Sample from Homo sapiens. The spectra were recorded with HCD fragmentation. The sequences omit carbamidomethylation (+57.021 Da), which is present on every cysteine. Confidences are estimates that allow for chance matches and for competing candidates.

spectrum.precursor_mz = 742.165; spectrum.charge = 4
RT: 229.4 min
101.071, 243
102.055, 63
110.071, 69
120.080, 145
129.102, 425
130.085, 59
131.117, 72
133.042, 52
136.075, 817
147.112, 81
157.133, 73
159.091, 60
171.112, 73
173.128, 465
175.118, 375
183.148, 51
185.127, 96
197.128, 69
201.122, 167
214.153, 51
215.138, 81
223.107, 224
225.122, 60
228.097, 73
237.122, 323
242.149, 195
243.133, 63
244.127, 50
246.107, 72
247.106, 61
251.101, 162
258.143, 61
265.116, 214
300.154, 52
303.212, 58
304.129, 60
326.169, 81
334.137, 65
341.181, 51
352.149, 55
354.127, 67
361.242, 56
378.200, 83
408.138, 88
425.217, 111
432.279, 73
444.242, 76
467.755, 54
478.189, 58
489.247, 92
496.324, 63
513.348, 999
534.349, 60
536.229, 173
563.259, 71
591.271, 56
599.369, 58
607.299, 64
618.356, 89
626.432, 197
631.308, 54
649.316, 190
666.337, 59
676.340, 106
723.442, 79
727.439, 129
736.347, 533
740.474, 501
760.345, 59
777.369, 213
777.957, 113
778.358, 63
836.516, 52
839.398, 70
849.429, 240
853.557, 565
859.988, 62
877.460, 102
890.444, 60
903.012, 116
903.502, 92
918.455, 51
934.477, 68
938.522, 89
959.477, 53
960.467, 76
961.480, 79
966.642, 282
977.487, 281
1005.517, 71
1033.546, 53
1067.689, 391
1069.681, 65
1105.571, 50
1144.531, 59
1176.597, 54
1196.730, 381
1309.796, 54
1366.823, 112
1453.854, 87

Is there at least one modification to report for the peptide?
Nope.

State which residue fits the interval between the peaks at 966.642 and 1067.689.
The two peaks differ by 101.047; this matches threonine (T), residue mass 101.048.

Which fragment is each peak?
175.118 = y1, 303.212 = y2, 513.348 = y4, 626.432 = y5, 740.474 = y6, 853.557 = y7, 966.642 = y8, 1067.689 = y9, 534.349 = y9 2+, 1196.730 = y10, 1366.823 = y12, 1453.854 = y13, 727.439 = y13 2+, 777.957 = y14 2+, 903.012 = y16 2+, 938.522 = y17 2+, 201.122 = b2, 444.242 = b4, 607.299 = b5, 736.347 = b6, 849.429 = b7, 425.217 = b7 2+, 977.487 = b8, 489.247 = b8 2+, 496.324 = y4-NH3, 723.442 = y6-NH3, 959.477 = b8-H2O, 960.467 = b8-NH3, 173.128 = a2, 157.133 = int LA-CO, 171.112 = int GL, 185.127 = int LA, 197.128 = int TL-H2O, 214.153 = int LQ-CO, 215.138 = int TL, 223.107 = int SY-CO, 225.122 = int EL-H2O, 228.097 = int TSG-H2O, 237.122 = int YT-CO, 242.149 = int LQ, 243.133 = int EL, 244.127 = int KD, 246.107 = int TSG, 247.106 = int YT-H2O, 251.101 = int SY, 258.143 = int SGL, 265.116 = int YT, 300.154 = int GLE, 334.137 = int SYT-H2O, 352.149 = int SYT, 408.138 = int DYE, 536.229 = int KDYE, 101.071 = imm(Q), 102.055 = imm(E), 136.075 = imm(Y)

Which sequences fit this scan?
1. SIKDYELQLASYTSGLETLLNIPIKR (confident, 99%)

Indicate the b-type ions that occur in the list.
b2, b4, b5, b6, b7 and b8.

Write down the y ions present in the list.
y1, y2, y4, y5, y6, y7, y8, y9, y10, y12, y13, y14, y16 and y17.